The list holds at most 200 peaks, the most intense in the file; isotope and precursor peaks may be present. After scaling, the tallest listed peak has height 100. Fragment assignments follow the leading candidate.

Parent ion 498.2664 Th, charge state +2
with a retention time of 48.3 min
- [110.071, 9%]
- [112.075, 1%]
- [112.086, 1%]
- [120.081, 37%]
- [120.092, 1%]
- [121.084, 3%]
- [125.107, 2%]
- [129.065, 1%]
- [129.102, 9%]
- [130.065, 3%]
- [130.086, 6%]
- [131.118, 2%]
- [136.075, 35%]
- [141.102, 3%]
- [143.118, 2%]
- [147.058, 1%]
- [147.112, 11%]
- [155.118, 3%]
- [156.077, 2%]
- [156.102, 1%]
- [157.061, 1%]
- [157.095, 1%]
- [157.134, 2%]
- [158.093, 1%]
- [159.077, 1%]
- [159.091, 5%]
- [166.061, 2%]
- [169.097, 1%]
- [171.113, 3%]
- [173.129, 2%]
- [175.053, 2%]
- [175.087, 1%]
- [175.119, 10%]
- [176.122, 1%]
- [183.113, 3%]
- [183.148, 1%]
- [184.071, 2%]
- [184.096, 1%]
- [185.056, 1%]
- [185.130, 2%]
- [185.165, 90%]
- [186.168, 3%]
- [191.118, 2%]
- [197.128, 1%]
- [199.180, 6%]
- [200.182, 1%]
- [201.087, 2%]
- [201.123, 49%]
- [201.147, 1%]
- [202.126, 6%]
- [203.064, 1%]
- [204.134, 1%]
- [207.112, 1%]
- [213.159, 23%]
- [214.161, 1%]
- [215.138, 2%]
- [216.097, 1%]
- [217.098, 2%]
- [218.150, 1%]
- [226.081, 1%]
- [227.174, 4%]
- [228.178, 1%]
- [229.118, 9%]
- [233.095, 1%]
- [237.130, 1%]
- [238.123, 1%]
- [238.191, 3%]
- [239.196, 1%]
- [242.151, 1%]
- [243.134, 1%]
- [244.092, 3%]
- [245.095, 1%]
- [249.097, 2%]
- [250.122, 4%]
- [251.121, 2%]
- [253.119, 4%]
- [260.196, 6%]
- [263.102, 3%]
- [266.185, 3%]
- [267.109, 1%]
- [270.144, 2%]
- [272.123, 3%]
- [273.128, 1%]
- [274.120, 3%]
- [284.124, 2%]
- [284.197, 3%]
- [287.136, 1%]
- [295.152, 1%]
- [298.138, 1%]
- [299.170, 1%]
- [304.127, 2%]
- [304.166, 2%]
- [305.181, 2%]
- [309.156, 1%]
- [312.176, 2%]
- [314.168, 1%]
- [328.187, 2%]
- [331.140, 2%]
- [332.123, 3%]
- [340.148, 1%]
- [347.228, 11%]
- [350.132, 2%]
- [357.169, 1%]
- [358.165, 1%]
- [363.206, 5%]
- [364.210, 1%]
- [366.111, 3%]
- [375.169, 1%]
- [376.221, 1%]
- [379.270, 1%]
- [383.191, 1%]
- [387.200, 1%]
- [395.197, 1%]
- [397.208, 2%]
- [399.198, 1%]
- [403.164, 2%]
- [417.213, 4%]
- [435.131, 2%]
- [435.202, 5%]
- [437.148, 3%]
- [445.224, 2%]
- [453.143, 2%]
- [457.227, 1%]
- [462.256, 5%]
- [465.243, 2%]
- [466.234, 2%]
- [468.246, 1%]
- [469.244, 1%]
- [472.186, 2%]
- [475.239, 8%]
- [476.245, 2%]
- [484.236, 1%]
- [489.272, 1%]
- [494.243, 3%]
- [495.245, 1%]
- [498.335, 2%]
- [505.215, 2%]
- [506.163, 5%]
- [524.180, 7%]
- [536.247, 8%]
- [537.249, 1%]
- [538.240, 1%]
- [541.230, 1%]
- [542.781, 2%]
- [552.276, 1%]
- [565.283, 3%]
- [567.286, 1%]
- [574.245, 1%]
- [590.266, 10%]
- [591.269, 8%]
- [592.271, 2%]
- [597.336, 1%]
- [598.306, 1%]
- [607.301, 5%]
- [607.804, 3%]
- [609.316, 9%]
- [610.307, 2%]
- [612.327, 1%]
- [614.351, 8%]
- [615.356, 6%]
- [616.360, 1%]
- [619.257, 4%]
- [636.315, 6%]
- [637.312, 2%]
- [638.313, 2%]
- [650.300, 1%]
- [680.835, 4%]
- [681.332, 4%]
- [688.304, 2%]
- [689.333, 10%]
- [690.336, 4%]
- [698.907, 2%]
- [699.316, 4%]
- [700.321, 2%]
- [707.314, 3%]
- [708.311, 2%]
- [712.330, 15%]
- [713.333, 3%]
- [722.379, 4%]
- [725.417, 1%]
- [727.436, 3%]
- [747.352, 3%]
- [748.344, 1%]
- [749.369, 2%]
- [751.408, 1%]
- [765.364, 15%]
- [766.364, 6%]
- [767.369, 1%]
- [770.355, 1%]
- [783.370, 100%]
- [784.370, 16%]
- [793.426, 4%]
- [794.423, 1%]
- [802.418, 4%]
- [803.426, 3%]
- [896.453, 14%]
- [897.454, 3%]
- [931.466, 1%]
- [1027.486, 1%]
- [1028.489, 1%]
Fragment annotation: 120.081 -> imm(F), 121.084 -> imm(F) isotope, 129.102 -> y1-H2O, 130.086 -> y1-NH3, 147.058 -> int. AC-CO, 147.112 -> y1, 157.134 -> int. IA-CO, 173.129 -> int. SL-CO, 175.053 -> int. AC, 183.113 -> int. SL-H2O, 185.056 -> int. DS-H2O, 185.130 -> int. IA, 185.165 -> a2, 186.168 -> a2 isotope, 201.123 -> int. SL, 202.126 -> int. SL isotope, 203.064 -> int. DS, 213.159 -> b2, 214.161 -> b2 isotope, 260.196 -> y2, 263.102 -> int. FD, 266.185 -> b3-H2O, 284.197 -> b3, 332.123 -> int. FDS-H2O, 347.228 -> y3, 350.132 -> int. FDS, 366.111 -> int. CFD, 435.202 -> int. IACF, 437.148 -> int. ACFD, 445.224 -> y4-NH3, 453.143 -> int. CFDS, 462.256 -> y4, 712.330 -> y6, 713.333 -> y6 isotope, 765.364 -> y7-H2O, 766.364 -> y7-H2O isotope, 767.369 -> y7-H2O 2nd isotope, 783.370 -> y7, 784.370 -> y7 isotope, 896.453 -> y8, 897.454 -> y8 isotope
Putative peptide: VIACFDSLK
How sure: very strong, 99%
Competing matches: -
Mods: none
Monoisotopic mass: 994.5158 Da
Precursor mass error: +2.5 ppm
Bonds covered: 7 of 8

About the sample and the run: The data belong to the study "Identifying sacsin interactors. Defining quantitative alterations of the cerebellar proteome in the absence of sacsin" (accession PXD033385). Organisms in this study: Homo sapiens and Mus musculus. Sample details: strain: C57BL/6; material: cerebellum; genotype: wild type; extract: whole tissue lysate (8 M urea); method: Orbitrap Exploris 480. Digestion protease: trypsin. Method used for fragmentation: HCD.